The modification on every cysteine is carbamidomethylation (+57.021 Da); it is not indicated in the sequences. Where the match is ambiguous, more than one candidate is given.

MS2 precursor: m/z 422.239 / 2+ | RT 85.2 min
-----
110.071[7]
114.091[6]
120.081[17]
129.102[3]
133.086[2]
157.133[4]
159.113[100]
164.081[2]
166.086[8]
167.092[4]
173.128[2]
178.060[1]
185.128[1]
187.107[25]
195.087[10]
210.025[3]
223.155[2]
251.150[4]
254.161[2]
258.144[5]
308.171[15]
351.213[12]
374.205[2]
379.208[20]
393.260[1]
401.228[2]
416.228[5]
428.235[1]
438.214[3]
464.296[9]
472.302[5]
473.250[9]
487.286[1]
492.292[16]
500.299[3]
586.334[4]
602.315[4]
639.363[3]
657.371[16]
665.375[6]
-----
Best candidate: SVAIGHLF, probability 99%
Elemental formula: C40H62N10O10
Cleavages seen: 5 of 7
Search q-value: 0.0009
Protein: Aquaporin-4 (AQP4, P55087)
Order not fixed by the main ion series: S1-V2, H6-L7
Fragment assignments: y1 166.086, y3 416.228, y4 473.250, y5 586.334, y6 657.371, b2 187.107, b3 258.144, a2 159.113, AI-28 internal 157.133, GH-28 internal 167.092, AI internal 185.128, GH internal 195.087, HL-28 internal 223.155, HL internal 251.150, IGH internal 308.171, AIGH internal 379.208, Imm-H 110.071, Imm-F 120.081
Further peaks fit a co-eluting peptide: KGTSLDPRFVF/3 at m/z 422.90, with b4 374.205, b5 487.286, b6 602.315, y5 665.375

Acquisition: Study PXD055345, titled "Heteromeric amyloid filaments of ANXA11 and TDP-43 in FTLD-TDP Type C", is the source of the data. Sample organism: Homo sapiens. Recorded for this sample: material: prefrontal cortex, sarkosyl-insoluble filament extract; clinical group: FTLD-TDP type C; extract: sarkosyl-insoluble, chymotrypsin digest; fraction: 1. Proteolytic enzyme: chymotrypsin. Instrument: Q Exactive Plus; fragmentation: HCD.